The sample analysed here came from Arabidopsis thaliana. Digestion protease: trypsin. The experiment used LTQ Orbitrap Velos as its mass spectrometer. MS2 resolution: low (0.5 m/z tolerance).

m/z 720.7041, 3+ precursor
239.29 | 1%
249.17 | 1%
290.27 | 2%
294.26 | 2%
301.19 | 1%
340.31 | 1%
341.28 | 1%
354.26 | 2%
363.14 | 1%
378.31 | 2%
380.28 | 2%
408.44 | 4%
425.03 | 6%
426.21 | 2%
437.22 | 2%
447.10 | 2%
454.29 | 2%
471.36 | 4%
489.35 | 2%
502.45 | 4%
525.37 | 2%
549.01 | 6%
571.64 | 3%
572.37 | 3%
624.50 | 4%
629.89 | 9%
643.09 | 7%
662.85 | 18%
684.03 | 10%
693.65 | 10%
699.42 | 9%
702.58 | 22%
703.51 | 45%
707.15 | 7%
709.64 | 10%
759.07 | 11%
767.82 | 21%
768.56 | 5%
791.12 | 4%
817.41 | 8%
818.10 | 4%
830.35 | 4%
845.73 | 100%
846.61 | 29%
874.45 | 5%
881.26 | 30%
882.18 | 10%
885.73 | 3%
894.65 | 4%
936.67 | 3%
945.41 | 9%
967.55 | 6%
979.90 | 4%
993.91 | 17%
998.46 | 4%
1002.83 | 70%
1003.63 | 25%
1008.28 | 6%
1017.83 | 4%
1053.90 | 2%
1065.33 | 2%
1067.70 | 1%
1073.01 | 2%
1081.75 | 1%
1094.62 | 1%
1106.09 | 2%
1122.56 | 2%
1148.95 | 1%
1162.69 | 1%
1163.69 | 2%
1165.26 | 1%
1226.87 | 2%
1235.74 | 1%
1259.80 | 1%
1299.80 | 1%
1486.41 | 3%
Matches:
1. GVS[Formyl]QAGVQFYHDLIDELIK [0.80]
2. [Formyl]-GVSQAGVQFYHDLIDELIK [0.10]
Localization is not certain.
Precursor neutral mass: 2159.090 Da
Peak identities (best match): y14++ at 845.73 | y17++ at 1002.83 | y11++ at 703.51 | y15++ at 881.26 | y12++ at 767.82 | y17-H2O+++ at 662.85 | y17-H2O++ or y17-NH3++ at 993.91 | y16++ at 945.41 | y10++ at 629.89 | y4 at 502.45 | b5 at 471.36 | b18-H2O++ at 998.46 | b16++ at 894.65 | b5-NH3 at 454.29